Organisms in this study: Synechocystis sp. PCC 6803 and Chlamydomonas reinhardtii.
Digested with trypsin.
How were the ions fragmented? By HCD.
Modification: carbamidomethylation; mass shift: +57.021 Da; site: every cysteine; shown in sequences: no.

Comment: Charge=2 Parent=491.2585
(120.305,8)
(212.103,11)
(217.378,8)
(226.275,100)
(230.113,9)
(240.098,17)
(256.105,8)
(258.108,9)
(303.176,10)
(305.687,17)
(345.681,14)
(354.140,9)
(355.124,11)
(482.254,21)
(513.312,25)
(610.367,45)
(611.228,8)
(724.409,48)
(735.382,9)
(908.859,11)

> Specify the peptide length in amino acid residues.
The peptide is 9 residues long.

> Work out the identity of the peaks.
- 303.176: y3
- 513.312: y5
- 610.367: y6
- 305.687: y6^2+
- 724.409: y7
- 258.108: b2
- 240.098: b2-H2O
- 354.140: b3-H2O
- 355.124: b3-NH3
- 230.113: a2
- 482.254: p-H2O^2+
- 212.103: internal NP

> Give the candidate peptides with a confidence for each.
QENPPLAGR
Posterior probability: 99%

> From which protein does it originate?
Splicing factor 3B subunit 3 (CHLRE_08g372800v5, A0A2K3DHC5, Chlamydomonas reinhardtii), residues 1148 to 1156.

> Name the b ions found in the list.
b2.

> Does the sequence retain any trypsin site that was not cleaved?
None present.